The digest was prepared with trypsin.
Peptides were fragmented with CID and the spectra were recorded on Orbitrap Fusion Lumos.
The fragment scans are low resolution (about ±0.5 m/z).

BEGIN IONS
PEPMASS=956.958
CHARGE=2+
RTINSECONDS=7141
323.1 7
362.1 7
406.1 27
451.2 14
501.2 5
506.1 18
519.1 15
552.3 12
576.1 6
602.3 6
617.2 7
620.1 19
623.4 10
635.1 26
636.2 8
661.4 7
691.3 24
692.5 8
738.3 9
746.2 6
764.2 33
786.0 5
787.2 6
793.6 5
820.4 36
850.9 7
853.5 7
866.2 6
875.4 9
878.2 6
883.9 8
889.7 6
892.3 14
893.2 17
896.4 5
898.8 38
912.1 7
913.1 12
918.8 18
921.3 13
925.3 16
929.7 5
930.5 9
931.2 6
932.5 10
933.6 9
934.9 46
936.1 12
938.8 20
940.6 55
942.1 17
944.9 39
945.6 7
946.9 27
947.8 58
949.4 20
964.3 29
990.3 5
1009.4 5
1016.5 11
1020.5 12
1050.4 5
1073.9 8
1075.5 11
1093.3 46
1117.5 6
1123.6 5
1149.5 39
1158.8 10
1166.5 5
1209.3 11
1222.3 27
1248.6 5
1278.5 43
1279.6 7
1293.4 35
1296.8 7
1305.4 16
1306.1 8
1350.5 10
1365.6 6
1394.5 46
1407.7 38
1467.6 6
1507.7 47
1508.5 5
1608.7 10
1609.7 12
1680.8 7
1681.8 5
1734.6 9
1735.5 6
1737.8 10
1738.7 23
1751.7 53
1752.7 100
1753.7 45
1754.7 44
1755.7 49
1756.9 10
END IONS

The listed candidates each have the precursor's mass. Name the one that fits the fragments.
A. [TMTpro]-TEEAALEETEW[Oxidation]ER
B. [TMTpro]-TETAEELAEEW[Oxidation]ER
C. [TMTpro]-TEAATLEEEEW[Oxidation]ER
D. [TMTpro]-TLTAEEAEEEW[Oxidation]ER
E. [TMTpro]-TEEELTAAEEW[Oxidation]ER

Answer: D
Compare the matched b and y ions: 8 for A, 11 for B, 12 for C, 22 for D and 11 for E.

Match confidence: strong, 90%
Assigned peaks: 406.1 b1 | 501.2 b2-H2O | 506.1 y3 | 519.1 b2 | 602.3 b3-H2O | 617.2 y4-H2O | 635.1 y4 | 636.2 y4 isotope | 691.3 b4 | 692.5 b4 isotope | 746.2 y5-H2O | 764.2 y5 | 820.4 b5 | 893.2 y6 | 947.8 p-H2O(2+) | 949.4 b6 | 964.3 y7 | 1020.5 b7 | 1093.3 y8 | 1149.5 b8 | 1222.3 y9 | 1278.5 b9 | 1279.6 b9 isotope | 1293.4 y10 | 1394.5 y11 | 1407.7 b10 | 1507.7 y12 | 1508.5 y12 isotope | 1609.7 b11 | 1738.7 b12